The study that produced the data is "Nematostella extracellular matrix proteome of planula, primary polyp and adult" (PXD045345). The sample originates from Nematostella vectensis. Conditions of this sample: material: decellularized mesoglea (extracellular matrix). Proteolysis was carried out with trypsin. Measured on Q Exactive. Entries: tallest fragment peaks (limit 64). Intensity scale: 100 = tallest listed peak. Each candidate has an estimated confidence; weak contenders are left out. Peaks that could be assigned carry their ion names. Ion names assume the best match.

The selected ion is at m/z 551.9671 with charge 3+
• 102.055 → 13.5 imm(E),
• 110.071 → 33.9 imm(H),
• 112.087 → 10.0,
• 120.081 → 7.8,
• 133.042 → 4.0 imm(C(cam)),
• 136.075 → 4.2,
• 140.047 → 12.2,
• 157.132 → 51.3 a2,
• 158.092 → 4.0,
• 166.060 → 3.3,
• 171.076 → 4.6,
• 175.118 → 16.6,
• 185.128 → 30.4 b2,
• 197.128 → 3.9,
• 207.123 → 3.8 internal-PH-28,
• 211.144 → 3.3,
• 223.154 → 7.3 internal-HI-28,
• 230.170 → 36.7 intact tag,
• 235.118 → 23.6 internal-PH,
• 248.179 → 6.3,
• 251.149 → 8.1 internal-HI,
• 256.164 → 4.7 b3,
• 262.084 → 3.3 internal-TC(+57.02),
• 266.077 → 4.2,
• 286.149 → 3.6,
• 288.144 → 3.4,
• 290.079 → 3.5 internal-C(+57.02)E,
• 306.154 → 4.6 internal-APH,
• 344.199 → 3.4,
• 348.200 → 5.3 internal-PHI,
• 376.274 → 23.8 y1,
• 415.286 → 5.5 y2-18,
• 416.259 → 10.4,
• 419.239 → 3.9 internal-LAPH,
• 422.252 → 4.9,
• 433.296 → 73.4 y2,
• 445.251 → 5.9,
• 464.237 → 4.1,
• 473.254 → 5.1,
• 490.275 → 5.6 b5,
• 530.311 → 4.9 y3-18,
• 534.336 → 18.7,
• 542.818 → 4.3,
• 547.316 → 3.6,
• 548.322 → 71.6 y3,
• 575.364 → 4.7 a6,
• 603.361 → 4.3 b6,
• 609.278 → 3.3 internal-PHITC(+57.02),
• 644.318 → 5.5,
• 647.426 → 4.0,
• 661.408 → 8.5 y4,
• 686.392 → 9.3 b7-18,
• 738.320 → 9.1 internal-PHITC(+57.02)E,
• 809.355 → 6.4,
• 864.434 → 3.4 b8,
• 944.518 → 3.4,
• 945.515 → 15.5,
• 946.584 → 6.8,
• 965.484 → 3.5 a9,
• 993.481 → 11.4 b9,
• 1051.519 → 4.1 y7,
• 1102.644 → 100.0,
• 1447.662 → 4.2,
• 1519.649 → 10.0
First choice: ALAPHITC(+57.02)EIDGK(+229.16)
ID confidence: 0.99
Precursor error: +2.2 ppm; Share of listed intensity explained: 61%; Bond coverage: 9 of 12; Protein: ShKT domain-containing protein (NEMVEDRAFT_v1g198760, A7RLA1); Precursor neutral mass: 1652.879 Da